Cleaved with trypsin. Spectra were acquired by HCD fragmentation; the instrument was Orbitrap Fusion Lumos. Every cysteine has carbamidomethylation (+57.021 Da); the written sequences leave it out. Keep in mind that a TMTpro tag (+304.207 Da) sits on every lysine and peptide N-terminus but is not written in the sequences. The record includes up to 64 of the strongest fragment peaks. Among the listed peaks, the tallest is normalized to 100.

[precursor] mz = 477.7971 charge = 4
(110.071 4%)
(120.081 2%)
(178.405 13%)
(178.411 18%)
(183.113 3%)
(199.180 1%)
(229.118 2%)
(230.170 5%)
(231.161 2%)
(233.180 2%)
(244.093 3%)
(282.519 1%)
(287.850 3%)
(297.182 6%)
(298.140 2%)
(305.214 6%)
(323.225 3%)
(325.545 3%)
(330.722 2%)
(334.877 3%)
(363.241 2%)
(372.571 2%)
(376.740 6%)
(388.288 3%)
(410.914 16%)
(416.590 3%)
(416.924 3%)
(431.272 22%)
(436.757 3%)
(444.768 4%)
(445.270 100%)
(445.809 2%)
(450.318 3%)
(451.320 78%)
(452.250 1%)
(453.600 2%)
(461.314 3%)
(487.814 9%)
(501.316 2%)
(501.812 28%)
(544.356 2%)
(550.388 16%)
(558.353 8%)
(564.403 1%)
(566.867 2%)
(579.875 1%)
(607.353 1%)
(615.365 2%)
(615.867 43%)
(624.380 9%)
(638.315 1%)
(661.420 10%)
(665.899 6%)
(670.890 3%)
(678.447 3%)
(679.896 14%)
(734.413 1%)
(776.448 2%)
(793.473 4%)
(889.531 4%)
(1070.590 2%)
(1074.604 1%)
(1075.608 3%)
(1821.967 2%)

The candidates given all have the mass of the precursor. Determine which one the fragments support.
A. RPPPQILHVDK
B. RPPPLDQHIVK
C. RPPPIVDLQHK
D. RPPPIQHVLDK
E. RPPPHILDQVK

E, i.e. RPPPHILDQVK. The counts of b and y ions that match are 4 for A, 7 for B, 4 for C, 5 for D and 18 for E.

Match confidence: almost certain
Assignments: 110.071: imm. H, 229.118: internal-LD, 231.161: b1(2+), 244.093: internal-DQ, 297.182: b5(3+), 305.214: cleaved tag, 334.877: b6(3+), 372.571: b7(3+), 376.740: b4(2+), 410.914: b8(3+), 436.757: b5-NH3(2+), 445.270: b5(2+), 451.320: y1, 453.600: b9(3+), 461.314: b1, 501.316: y6-H2O(2+), 501.812: b6(2+), 550.388: y2, 558.353: b7(2+), 607.353: b8-NH3(2+), 615.867: b8(2+), 661.420: y3-NH3, 670.890: b9-H2O(2+), 678.447: y3, 679.896: b9(2+), 776.448: y4-NH3, 793.473: y4, 889.531: b5